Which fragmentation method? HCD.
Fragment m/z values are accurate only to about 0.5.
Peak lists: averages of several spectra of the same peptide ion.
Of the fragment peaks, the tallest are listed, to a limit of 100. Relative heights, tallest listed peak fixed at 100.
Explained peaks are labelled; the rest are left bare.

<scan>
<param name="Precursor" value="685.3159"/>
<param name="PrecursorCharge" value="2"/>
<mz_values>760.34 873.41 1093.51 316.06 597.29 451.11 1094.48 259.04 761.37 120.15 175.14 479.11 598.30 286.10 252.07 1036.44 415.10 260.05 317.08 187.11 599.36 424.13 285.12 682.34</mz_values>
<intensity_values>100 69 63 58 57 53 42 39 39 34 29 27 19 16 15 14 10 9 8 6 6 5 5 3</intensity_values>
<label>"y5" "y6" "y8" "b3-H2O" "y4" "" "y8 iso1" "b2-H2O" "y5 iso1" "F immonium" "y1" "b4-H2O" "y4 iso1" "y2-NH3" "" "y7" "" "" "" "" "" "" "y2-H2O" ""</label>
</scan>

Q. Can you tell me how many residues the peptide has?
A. The peptide is 10 residues long.

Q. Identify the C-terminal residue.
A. Arginine, written R.

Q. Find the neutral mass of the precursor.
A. It is 1368.617 Da, since (m/z − 1.00728) × 2 gives that value.

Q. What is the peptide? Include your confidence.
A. EM[Oxidation]GYLYFFQR
ID confidence: 99%

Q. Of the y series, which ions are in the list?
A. y1, y4, y5, y6, y7 and y8.

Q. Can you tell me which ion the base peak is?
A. The identity of the m/z 760.34 peak is y5: the last 5 residues (YFFQR), charge 1+.